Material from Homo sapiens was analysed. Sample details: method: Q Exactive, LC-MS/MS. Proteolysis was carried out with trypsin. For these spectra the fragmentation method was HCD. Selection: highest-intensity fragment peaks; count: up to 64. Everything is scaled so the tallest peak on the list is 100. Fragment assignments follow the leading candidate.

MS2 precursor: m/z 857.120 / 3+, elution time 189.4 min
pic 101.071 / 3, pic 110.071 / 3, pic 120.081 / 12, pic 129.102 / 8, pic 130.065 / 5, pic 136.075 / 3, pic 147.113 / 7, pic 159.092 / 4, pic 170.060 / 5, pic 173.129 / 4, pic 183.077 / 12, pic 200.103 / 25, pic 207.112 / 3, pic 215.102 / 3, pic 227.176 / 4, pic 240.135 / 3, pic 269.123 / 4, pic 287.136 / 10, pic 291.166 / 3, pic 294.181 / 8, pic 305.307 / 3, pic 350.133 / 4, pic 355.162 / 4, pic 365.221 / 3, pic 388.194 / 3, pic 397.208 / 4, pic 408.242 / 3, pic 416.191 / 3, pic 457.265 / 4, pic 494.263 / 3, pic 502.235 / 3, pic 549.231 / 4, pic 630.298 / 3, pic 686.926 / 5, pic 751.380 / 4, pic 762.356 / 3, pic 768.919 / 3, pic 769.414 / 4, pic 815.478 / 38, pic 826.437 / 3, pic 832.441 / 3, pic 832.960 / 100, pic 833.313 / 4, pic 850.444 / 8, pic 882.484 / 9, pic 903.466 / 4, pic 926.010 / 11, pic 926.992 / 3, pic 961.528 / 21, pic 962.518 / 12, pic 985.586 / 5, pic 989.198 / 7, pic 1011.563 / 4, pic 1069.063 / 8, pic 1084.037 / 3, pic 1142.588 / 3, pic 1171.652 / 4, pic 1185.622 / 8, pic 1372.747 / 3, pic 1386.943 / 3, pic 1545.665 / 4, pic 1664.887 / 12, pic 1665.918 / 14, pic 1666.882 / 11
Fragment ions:
  147.113 y1 +K
  815.478 y7
  408.242 y7++
  985.586 y9 +AV
  1171.652 y10 +W
  1664.887 y15
  832.960 y15++
  882.484 y16++ +V
  926.010 y17++ +S
  961.528 y18++ +A
  1185.622 y22++
  200.103 b2 +AQ
  287.136 b3 +S
  549.231 b5 +FD
  129.102 y1-H2O
  183.077 b2-NH3
  269.123 b3-H2O
  416.191 b4-H2O
  630.298 b6-H2O
  215.102 int DV
  294.181 int VPP
  350.133 int SFD
  365.221 int PPVA
  397.208 int PVAE
  494.263 int PPVAE
  101.071 immonium Q
  120.081 immonium F
  159.092 immonium W
Best match: AQSFDVASVPPVAEWAVPQSSRLK
Estimated probability: 90%
Formula: C116H181N31O35
Theoretical neutral mass: 2568.3336 Da
Cleavages seen: 11 of 23
Taxon: Homo sapiens
Measured neutral mass: 2568.338 Da
Residues whose order the peaks leave open: A1-Q2, F4-D5, P10-E14, A16-V17, P18-L23